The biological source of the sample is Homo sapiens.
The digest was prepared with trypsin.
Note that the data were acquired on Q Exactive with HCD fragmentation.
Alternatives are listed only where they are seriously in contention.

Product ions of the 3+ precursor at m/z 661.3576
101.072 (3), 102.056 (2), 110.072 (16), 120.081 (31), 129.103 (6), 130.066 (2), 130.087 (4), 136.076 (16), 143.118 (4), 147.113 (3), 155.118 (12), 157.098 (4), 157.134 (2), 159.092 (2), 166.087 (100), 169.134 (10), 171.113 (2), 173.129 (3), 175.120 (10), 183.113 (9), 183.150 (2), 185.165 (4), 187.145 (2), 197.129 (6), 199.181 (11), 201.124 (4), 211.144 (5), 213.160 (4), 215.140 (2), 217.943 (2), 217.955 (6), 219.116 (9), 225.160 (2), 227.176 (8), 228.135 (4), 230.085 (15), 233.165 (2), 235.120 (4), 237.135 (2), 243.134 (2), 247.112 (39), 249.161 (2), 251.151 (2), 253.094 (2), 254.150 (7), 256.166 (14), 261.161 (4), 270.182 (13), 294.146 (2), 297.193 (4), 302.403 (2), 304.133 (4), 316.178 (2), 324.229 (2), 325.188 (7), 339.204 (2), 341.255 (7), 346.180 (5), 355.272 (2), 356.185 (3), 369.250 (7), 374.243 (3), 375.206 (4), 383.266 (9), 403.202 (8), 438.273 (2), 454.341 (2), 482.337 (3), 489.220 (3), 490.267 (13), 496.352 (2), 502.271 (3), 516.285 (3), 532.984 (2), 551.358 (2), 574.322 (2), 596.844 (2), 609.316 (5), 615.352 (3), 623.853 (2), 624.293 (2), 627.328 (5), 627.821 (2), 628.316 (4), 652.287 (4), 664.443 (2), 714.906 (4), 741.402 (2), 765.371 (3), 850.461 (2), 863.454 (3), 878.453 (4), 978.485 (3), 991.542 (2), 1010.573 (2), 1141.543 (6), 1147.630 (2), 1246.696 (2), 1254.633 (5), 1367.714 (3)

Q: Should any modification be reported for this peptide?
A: Yes, namely oxidation on M2.

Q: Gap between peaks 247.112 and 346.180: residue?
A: The spacing comes out at 99.068. That corresponds to valine (V), residue mass 99.068.

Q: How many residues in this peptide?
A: Residues: 18.

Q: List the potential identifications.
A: VM(+15.99)VGVIILYDHVHPVGAF [near certain, 99%]

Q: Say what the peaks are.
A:
166.087 y_1
294.146 y_3
490.267 y_5
627.328 y_6
863.454 y_8
978.485 y_9
1141.543 y_10
1254.633 y_11
627.821 y_11^2
1367.714 y_12
247.112 b_2
346.180 b_3
403.202 b_4
502.271 b_5
615.352 b_6
375.206 y_4-H2O
183.113 b_2-CH4SO
339.204 b_4-CH4SO
438.273 b_5-CH4SO
551.358 b_6-CH4SO
664.443 b_7-CH4SO
219.116 a_2
129.103 VG-CO internal
157.098 VG internal
169.134 PV-CO internal
185.165 VI-CO internal
197.129 PV internal
199.181 II-CO internal
213.160 VI internal
227.176 II internal
228.135 VGA internal
235.120 HP internal
237.135 HV internal
253.094 DH internal
254.150 PVG internal
256.166 VGV internal
270.182 GVI internal
304.133 M(+15.99)VG internal
325.188 PVGA internal
369.250 VGVI internal
383.266 GVII internal
489.220 DHVH internal
110.072 H immonium
120.081 F immonium
136.076 Y immonium

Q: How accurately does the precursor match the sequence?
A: The theoretical value, m/z 661.3571, yields a relative error of +0.7 ppm.

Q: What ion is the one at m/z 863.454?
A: m/z 863.454 = y_8; the last 8 residues (HVHPVGAF), charge 1+.